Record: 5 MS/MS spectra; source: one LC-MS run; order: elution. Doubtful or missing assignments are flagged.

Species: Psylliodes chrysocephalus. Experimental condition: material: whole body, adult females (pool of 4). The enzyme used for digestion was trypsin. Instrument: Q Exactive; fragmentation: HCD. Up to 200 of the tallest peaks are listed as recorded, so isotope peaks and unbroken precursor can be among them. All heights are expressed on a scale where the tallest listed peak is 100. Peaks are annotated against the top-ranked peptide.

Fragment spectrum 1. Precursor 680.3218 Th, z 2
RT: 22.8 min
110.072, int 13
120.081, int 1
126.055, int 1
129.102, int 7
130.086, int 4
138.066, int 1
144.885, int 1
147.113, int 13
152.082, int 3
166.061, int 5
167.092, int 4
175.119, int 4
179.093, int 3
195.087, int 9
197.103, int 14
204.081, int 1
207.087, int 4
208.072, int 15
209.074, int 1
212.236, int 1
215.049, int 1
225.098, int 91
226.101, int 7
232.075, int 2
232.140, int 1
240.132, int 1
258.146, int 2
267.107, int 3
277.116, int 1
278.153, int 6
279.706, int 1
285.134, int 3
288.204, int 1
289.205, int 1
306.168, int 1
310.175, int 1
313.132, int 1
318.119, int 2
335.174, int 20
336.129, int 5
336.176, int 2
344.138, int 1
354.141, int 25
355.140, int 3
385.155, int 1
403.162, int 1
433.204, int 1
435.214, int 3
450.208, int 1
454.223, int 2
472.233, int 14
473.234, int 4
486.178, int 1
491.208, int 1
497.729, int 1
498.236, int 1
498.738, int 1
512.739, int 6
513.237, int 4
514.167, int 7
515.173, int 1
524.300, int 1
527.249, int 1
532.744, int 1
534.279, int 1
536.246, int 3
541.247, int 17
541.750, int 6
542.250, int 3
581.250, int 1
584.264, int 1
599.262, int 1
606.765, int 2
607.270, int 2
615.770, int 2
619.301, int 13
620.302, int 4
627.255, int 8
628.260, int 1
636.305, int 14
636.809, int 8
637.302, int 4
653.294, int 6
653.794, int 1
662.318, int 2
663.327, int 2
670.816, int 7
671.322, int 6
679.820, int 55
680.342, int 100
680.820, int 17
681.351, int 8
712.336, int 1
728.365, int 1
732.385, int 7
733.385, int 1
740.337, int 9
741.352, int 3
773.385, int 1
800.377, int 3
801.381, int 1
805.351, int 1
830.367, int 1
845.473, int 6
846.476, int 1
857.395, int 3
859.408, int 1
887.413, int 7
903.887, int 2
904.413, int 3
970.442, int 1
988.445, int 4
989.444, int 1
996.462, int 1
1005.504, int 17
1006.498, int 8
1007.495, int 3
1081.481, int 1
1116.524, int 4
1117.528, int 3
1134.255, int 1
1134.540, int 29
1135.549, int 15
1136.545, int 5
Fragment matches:
H immonium: 110.072
F immonium: 120.081
y1-H2O: 129.102
y1-NH3: 130.086
y1: 147.113
internal HG-CO: 167.092
internal HG: 195.087
a2: 197.103
b2-H2O: 207.087
b2: 225.098
b2 isotope: 226.101
internal HE: 267.107
y2: 278.153
internal FH: 285.134
y3: 335.174
b3-H2O: 336.129
y3 isotope: 336.176
b3: 354.141
b3 isotope: 355.140
internal EC[Carbamidomethyl]L-H2O: 385.155
internal EC[Carbamidomethyl]L: 403.162
y4-H2O: 454.223
y4: 472.233
y4 isotope: 473.234
a4: 486.178
b8++: 512.739
b8++ isotope: 513.237
b4: 514.167
b4 isotope: 515.173
b9++: 541.247
b9++ isotope: 541.750
b9++ 2nd isotope: 542.250
a5: 599.262
b10++: 606.765
b10++ isotope: 607.270
y5: 619.301
y5 isotope: 620.302
b5: 627.255
b5 isotope: 628.260
y10++: 636.305
y10++ isotope: 636.809
precursor-H2O++: 670.816
precursor-H2O++ isotope: 671.322
precursor++: 679.820
y6: 732.385
y6 isotope: 733.385
b6: 740.337
y7: 845.473
y7 isotope: 846.476
a7: 859.408
b7: 887.413
y8: 1005.504
b9: 1081.481
y9-H2O: 1116.524
y9-H2O isotope: 1117.528
y9: 1134.540
y9 isotope: 1135.549
y9 2nd isotope: 1136.545
Best candidate: SHEC[Carbamidomethyl]LIFHGMK picked at isotope +1
Match confidence: confident
Other candidates: -

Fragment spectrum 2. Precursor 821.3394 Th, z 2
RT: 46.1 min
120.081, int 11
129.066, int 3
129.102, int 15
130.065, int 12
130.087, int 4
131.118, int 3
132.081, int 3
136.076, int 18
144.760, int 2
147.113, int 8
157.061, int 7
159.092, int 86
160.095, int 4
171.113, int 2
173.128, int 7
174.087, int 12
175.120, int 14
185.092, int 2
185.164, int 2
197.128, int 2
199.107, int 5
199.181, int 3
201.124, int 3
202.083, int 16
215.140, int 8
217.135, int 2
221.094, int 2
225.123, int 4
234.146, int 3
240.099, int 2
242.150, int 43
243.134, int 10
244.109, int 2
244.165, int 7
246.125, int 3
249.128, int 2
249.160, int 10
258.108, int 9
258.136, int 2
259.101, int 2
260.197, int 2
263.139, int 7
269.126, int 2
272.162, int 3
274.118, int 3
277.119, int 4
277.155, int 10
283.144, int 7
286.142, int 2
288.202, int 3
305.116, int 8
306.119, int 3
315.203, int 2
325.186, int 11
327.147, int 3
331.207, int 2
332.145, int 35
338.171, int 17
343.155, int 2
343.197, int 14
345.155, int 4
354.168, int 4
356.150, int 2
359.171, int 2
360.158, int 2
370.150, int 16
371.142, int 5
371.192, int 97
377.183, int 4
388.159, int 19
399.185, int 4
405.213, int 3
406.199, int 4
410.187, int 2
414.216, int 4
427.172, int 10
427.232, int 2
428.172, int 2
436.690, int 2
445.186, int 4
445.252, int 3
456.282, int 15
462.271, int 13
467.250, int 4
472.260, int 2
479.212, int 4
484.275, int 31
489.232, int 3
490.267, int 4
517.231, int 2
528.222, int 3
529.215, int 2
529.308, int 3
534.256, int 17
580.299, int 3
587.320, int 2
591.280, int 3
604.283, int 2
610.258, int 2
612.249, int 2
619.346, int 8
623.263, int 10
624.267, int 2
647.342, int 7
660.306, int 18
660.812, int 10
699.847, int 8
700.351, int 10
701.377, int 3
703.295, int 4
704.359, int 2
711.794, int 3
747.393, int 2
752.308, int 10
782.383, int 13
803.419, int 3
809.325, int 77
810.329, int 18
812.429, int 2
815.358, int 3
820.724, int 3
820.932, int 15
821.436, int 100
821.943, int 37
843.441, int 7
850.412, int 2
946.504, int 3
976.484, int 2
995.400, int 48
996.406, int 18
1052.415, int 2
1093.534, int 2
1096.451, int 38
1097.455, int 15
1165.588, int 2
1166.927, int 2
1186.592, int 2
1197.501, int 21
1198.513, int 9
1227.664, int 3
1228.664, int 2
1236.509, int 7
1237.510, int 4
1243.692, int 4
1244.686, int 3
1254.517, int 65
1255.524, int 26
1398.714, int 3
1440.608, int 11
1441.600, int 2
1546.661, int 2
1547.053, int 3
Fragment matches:
Y immonium: 136.076
W immonium: 159.092
W immonium isotope: 160.095
a2: 174.087
y1: 175.120
b2: 202.083
internal GY: 221.094
internal WG: 244.109
internal SW-CO: 246.125
internal SW: 274.118
internal WGT-H2O: 327.147
internal WGT: 345.155
b3-H2O: 370.150
b3-NH3: 371.142
b3: 388.159
b4-H2O: 427.172
b4-H2O isotope: 428.172
b4: 445.186
b5-H2O: 528.222
b5-NH3: 529.215
y5: 623.263
y5 isotope: 624.267
y12-H2O++: 711.794
y6: 752.308
y7: 809.325
y7 isotope: 810.329
b7-H2O: 815.358
y8: 995.400
y8 isotope: 996.406
y9: 1096.451
y9 isotope: 1097.455
y10: 1197.501
y10 isotope: 1198.513
y11-H2O: 1236.509
y11-H2O isotope: 1237.510
y11: 1254.517
y11 isotope: 1255.524
y12: 1440.608
y12 isotope: 1441.600
Best candidate: NSWGTTWGED[Dehydrated]GYMR
Match confidence: leaning
Other candidates: -

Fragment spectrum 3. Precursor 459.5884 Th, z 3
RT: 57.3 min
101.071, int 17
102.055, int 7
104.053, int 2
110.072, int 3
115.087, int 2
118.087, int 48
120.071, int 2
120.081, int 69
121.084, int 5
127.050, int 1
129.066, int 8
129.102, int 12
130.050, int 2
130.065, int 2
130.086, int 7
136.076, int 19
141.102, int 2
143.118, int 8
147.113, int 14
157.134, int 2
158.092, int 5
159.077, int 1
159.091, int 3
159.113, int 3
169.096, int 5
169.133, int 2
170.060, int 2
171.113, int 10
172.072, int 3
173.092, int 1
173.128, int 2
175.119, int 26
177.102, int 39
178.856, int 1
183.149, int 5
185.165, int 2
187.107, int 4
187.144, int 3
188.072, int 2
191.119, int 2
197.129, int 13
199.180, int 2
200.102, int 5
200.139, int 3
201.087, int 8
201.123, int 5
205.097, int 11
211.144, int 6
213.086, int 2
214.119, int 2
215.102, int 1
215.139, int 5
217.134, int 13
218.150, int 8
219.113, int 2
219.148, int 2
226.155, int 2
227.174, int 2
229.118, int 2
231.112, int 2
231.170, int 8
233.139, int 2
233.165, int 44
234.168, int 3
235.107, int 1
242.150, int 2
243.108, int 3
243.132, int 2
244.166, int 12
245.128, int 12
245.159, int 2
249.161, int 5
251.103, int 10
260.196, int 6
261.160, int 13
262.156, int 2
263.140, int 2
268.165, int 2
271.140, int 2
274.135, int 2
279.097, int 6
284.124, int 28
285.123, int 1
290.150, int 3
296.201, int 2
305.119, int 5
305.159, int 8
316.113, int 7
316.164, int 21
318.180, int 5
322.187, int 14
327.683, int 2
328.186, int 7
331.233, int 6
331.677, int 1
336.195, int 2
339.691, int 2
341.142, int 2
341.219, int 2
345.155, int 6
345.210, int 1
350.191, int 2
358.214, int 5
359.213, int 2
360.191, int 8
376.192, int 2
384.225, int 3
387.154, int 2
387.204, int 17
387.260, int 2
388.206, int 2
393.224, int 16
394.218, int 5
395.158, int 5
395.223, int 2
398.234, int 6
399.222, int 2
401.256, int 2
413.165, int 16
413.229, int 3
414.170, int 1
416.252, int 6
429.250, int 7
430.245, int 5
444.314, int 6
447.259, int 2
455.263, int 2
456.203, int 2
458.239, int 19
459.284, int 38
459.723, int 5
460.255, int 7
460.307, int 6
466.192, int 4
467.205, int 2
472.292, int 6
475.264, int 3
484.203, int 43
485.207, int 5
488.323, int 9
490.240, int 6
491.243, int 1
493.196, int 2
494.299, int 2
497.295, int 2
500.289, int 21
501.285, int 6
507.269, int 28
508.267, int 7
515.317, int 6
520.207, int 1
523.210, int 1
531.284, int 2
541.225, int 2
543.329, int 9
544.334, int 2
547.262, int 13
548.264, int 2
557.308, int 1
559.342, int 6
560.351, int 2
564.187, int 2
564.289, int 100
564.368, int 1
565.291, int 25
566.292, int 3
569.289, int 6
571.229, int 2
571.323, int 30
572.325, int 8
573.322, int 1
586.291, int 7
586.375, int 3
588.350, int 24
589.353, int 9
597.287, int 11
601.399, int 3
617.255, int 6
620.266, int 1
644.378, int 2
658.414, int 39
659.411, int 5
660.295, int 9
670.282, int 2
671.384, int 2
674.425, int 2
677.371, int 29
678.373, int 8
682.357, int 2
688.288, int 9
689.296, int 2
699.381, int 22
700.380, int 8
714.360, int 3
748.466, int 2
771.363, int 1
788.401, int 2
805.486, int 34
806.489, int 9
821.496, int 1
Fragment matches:
Q immonium: 101.071
F immonium: 120.081
F immonium isotope: 121.084
y1-NH3: 158.092
y1: 175.119
a2: 183.149
b2: 211.144
internal AAA: 214.119
internal GNA: 243.108
internal AAQ: 271.140
y5-NH3++: 274.135
internal FAA: 290.150
y2-NH3: 305.159
internal PFA: 316.164
y2: 322.187
b3: 358.214
internal AAQI: 384.225
internal PFAA: 387.204
internal PFAA isotope: 388.206
y3: 393.224
a4: 401.256
b4: 429.250
internal PFAAA: 458.239
a5: 472.292
y4-NH3: 490.240
y4-NH3 isotope: 491.243
b5: 500.289
y4: 507.269
a6: 543.329
a6 isotope: 544.334
y5-NH3: 547.262
y5-NH3 isotope: 548.264
y5: 564.289
y5 isotope: 565.291
y5 2nd isotope: 566.292
b6: 571.323
b6 isotope: 572.325
a7: 671.384
y6: 677.371
y6 isotope: 678.373
b7-NH3: 682.357
b7: 699.381
b7 isotope: 700.380
y7-NH3: 788.401
Best candidate: LPFAAAQIGNAFR picked at isotope +1
Match confidence: confident
Other candidates: -

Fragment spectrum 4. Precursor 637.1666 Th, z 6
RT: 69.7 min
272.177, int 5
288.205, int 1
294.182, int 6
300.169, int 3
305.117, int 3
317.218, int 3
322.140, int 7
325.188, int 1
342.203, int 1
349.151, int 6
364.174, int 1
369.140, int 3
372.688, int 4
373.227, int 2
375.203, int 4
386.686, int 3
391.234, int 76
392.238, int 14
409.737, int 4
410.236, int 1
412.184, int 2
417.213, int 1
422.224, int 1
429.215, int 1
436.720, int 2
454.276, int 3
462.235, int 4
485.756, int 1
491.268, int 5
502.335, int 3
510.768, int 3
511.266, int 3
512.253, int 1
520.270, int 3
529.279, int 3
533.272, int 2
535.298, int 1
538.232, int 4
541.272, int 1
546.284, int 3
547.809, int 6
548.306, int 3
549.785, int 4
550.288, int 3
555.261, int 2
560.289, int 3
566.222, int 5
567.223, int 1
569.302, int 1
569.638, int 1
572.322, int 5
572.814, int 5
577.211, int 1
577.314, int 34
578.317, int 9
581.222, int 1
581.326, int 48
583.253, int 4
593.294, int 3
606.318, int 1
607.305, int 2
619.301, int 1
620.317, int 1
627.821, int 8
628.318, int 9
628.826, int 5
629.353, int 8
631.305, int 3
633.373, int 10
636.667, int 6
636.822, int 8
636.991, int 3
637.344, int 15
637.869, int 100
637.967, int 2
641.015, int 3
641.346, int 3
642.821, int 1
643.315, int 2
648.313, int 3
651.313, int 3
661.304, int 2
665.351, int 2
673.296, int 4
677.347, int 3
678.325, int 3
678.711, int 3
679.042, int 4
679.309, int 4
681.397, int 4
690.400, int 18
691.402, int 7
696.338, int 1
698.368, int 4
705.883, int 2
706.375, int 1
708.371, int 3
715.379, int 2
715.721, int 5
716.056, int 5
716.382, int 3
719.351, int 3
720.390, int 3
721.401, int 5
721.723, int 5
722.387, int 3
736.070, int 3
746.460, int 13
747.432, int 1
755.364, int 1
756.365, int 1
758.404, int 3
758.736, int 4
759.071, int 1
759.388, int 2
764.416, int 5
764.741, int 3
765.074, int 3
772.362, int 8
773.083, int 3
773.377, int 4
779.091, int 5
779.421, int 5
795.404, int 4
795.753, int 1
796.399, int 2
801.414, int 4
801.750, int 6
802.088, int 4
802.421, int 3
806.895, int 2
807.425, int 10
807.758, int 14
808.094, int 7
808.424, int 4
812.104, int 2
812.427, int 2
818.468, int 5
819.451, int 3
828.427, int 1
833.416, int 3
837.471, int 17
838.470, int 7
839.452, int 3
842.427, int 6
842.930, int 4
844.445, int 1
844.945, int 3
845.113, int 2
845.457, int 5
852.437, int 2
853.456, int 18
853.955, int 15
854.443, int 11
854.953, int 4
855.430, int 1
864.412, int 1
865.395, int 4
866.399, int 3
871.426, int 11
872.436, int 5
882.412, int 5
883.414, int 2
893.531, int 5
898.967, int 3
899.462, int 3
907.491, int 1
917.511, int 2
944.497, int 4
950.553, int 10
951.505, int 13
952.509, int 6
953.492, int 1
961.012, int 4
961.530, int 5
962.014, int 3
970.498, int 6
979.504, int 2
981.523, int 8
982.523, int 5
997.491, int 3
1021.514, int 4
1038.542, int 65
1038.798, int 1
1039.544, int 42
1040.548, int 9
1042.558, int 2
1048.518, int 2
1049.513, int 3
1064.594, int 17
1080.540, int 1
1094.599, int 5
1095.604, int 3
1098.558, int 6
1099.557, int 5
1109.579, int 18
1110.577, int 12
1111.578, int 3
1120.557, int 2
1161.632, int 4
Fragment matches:
y3: 317.218
b6++: 386.686
y7++: 409.737
y7++ isotope: 410.236
y4: 454.276
b8++: 485.756
y8++: 491.268
b9-NH3++: 541.272
y9++: 547.809
y9++ isotope: 548.306
b9++: 549.785
b9++ isotope: 550.288
y15+++: 569.302
y15+++ isotope: 569.638
y17+++: 641.015
y17+++ isotope: 641.346
b10++: 642.821
b5: 673.296
y18+++: 678.711
y18+++ isotope: 679.042
y6: 681.397
y19+++: 721.401
b12-NH3++: 755.364
y20+++: 764.416
b6: 772.362
y21+++: 807.425
y21+++ isotope: 807.758
y21+++ 2nd isotope: 808.094
y21+++ 3rd isotope: 808.424
y7: 818.468
y15-H2O++: 844.445
y15-NH3++: 844.945
y22+++: 845.113
y15++: 853.456
y15++ isotope: 853.955
b7: 871.426
b7 isotope: 872.436
y16++: 917.511
y17++: 961.012
b8: 970.498
y8: 981.523
y8 isotope: 982.523
b9-H2O: 1080.540
y9: 1094.599
y9 isotope: 1095.604
b9: 1098.558
b9 isotope: 1099.557
Best candidate: WDKNEVVVQWIEEQLSKPANESIIYHNIHAVK picked at isotope +1
Match confidence: leaning
Other candidates: WDKNEVVVQWIEEQ[Deamidated]LSKPANESIIYHNIHAVK [doubtful]
Deamidation and a 13C precursor both add about 1 Da.

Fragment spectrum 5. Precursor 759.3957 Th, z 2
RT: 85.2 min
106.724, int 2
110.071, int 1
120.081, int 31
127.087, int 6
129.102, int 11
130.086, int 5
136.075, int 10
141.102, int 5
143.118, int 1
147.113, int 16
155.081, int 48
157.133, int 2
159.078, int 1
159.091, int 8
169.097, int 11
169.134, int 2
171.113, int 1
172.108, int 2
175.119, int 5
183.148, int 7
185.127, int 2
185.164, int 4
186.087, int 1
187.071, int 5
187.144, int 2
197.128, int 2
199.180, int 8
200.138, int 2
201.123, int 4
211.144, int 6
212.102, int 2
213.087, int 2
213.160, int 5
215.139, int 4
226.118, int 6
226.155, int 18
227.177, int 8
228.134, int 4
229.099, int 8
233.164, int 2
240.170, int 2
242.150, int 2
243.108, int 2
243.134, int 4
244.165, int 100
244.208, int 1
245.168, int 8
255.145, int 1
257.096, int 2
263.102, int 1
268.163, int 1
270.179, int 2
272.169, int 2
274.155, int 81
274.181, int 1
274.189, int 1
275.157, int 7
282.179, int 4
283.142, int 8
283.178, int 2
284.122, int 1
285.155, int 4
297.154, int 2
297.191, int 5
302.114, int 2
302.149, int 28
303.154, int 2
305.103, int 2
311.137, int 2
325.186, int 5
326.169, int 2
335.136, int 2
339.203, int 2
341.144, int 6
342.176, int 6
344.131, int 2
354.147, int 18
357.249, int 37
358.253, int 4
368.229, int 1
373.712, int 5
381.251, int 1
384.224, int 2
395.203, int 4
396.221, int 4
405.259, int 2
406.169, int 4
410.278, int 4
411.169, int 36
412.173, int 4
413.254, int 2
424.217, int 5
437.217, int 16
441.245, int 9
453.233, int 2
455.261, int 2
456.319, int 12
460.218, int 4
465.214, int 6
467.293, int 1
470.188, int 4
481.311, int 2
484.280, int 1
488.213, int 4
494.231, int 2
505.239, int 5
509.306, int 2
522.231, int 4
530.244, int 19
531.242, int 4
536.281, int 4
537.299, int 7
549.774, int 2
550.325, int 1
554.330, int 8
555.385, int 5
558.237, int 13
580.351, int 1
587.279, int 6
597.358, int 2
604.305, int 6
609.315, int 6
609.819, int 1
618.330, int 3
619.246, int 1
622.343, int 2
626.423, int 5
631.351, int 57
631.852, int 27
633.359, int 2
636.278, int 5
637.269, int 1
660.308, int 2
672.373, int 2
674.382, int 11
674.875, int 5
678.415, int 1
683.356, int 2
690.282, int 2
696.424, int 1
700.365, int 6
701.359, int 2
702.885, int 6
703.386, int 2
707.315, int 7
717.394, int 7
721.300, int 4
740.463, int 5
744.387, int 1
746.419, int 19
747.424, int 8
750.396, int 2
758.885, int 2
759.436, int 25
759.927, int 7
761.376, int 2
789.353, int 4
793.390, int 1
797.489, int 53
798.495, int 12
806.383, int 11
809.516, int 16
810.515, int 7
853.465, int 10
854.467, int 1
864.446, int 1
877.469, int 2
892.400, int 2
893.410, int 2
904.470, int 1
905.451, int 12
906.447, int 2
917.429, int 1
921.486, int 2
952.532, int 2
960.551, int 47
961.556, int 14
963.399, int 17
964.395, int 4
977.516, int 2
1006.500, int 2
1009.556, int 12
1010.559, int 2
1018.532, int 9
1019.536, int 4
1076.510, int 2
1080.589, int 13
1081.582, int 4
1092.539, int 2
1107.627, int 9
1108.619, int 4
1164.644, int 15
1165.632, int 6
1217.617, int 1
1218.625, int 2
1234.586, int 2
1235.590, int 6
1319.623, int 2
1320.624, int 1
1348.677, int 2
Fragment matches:
F immonium: 120.081
internal PG-CO: 127.087
y1-H2O: 129.102
y1-NH3: 130.086
Y immonium: 136.075
internal AV-CO: 143.118
y1: 147.113
internal PG: 155.081
internal AV: 171.113
internal LP-CO: 183.148
internal VL-CO: 185.164
internal NA: 186.087
internal LP: 211.144
internal VL: 213.160
y2-H2O: 226.155
a2: 229.099
internal GNA: 243.108
y2: 244.165
y2 isotope: 245.168
b2: 257.096
internal LPG: 268.163
internal AVV: 270.179
internal FY-CO: 283.142
internal NAV: 285.155
internal PGF: 302.149
internal PGF isotope: 303.154
internal FY: 311.137
internal YGN: 335.136
internal GNAV: 342.176
b3: 354.147
y3: 357.249
y3 isotope: 358.253
internal NAVV: 384.224
internal YGNA: 406.169
b4: 411.169
b4 isotope: 412.173
y4: 456.319
internal PGFY: 465.214
internal PGFYG: 522.231
a5: 530.244
y5: 555.385
b5: 558.237
y6: 626.423
y12++: 631.351
y12++ isotope: 631.852
internal PGFYGN: 636.278
b6: 721.300
y7: 740.463
y8: 797.489
y8 isotope: 798.495
y9: 960.551
y9 isotope: 961.556
b9: 963.399
b9 isotope: 964.395
y10: 1107.627
y11: 1164.644
Best candidate: C[Pyro-carbamidomethyl]LPGFYGNAVVLPK
Match confidence: leaning
Other candidates: -